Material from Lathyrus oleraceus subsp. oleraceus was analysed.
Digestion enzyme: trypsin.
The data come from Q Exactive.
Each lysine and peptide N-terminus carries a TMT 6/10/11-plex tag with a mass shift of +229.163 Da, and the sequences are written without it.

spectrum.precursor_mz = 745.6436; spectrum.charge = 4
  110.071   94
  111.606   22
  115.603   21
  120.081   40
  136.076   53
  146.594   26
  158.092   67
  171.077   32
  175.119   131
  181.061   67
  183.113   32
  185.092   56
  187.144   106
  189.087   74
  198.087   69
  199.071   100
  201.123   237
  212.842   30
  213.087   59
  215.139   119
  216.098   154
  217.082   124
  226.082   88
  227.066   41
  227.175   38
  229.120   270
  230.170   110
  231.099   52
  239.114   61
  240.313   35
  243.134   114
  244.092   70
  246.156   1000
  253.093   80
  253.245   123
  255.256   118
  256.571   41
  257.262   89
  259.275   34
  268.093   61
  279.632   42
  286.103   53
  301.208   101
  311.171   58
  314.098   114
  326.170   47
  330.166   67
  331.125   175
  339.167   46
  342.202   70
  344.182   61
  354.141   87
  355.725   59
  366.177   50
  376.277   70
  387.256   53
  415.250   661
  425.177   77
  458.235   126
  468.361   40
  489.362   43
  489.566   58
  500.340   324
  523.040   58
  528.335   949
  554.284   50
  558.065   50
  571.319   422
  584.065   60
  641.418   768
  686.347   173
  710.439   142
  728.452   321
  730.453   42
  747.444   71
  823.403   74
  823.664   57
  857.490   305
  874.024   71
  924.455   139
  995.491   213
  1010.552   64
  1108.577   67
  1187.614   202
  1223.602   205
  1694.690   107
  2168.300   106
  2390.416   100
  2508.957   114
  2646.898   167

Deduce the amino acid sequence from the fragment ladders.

The neutral mass calculated from the precursor m/z 745.6436 and charge 4+ is 2978.545 Da.

Series: y; read from: C-terminus; start: water plus a proton (19.018):
y1 175.119: +156.101 = R
y2 246.156: +71.037 = A
y4 458.235: +212.079 = tentatively D + P, order unknown
y5 571.319: +113.084 = L/I
y6 686.347: +115.028 = D
y7 823.403: +137.056 = H
y8 924.455: +101.052 = T
y9 995.491: +71.036 = A
y10 1108.577: +113.086 = L/I
y11 1223.602: +115.025 = D
What is left from the last y ion to MH+: 1755.95 = a gap that this step does not resolve

Reading the b ions from the N-terminus, with a proton (1.007) as the start:
b1 301.208: +300.201 = A with the terminal +229.16
b2 415.250: +114.042 = N
b3 528.335: +113.085 = L/I
b4 641.418: +113.083 = L/I
b5 728.452: +87.034 = S
b6 857.490: +129.038 = E
b ion 1187.614: +330.124 = a gap that this step does not resolve

The complement of y 1223.602 lies 569.34 from b 1187.614: a gap that this step does not resolve

Combined: ANLLSE[330.124 Da][569.34 Da]DLATHDL[212.079 Da]AR. These steps give only the mass of each gap. I and L are not distinguished.

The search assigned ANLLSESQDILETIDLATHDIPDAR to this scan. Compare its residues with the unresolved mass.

SQD accounts for the 330.124 gap (calc. 330.118).
ILETI accounts for the 569.34 gap (calc. 569.342).
PD accounts for the 212.079 gap (calc. 212.080).
The peptide's calculated mass is 2978.540 Da.

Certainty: high, 99%
Explained peaks:
110.07  imm H
158.09  y(1)-17
175.12  y(1)
183.11  int LS-18
185.09  int PD-28
187.14  int TI-28
189.09  int SE-28
198.09  int SQ-18
199.07  int SE-18
201.12  int LS
213.09  int PD
215.14  int TI
216.10  int SQ
217.08  int SE
227.18  int LL
229.12  int DI
230.17  whole tag
231.10  int ET
239.11  int TH
243.13  int LE
244.09  int QD
246.16  y(2)
253.09  int HD
301.21  b(1)
326.17  int DIP
330.17  int LSE
331.13  int SQD
342.20  int DIL
344.18  int LET
354.14  int THD
366.18  int HDI
387.26  a(2)
415.25  b(2)
425.18  int ATHD
458.24  y(4)
500.34  a(3)
528.34  b(3)
571.32  y(5)
641.42  b(4)
686.35  y(6)
710.44  b(5)-18
728.45  b(5)
823.40  y(7)
857.49  b(6)
924.46  y(8)
995.49  y(9)
1108.58  y(10)
1187.61  b(9)
1223.60  y(11)